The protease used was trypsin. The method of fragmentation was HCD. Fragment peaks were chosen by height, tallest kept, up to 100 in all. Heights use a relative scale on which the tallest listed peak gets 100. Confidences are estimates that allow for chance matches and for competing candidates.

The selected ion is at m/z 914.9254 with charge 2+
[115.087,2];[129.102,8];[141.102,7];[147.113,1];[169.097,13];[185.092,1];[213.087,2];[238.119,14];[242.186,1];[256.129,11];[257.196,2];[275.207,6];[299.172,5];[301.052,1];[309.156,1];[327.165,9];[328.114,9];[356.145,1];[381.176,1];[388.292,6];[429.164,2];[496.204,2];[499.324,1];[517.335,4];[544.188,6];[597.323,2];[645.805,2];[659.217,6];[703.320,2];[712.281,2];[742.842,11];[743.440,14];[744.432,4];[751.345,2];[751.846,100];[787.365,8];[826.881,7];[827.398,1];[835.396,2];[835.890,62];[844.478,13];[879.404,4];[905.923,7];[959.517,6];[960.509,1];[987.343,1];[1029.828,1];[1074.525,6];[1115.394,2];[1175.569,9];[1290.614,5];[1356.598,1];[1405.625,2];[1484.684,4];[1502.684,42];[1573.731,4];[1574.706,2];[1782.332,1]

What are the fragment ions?
y13++ (751.846) | y15++ (835.890) | y13 (1502.684) | b3-H2O (238.119) | y7 (844.478) | int(PA) (169.097) | y13-H2O++ (742.842) | b3 (256.129) | b4 (327.165) | int(PDD) (328.114) | y10 (1175.569) | y1-H2O (129.102) | y14++ (787.365) | int(PA-CO) (141.102) | prec-H2O++ (905.923) | y15-H2O++ (826.881) | int(PDDTD) (544.188) | y3 (388.292) | int(PDDTDD) (659.217) | y2 (275.207) | y9 (1074.525) | a4 (299.172) | y11 (1290.614) | y16++ (879.404) | y13-H2O (1484.684) | y14 (1573.731) | y4 (517.335) | int(PAPDD) (496.204) | y11++ (645.805) | y12 (1405.625) | int(PD) (213.087) | y2-H2O (257.196) | y12++ (703.320) | int(PQ[+0.9840]ELK) (597.323) | int(PDDT) (429.164) | y1 (147.113) | b4-H2O (309.156) | int(LK) (242.186) | int(PQ[+0.9840]E) (356.145) | int(PAPD) (381.176) | int(SP) (185.092) | y4-H2O (499.324)

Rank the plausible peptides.
1. ASPAPDDTDDTPQ[+0.9840]ELKK (prob. 0.99)

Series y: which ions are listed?
y1, y2, y3, y4, y7, y9, y10, y11, y12, y13, y14, y15 and y16.

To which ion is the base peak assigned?
The peak at m/z 751.846 is y13++: the last 13 residues (PDDTDDTPQELKK), charge 2+.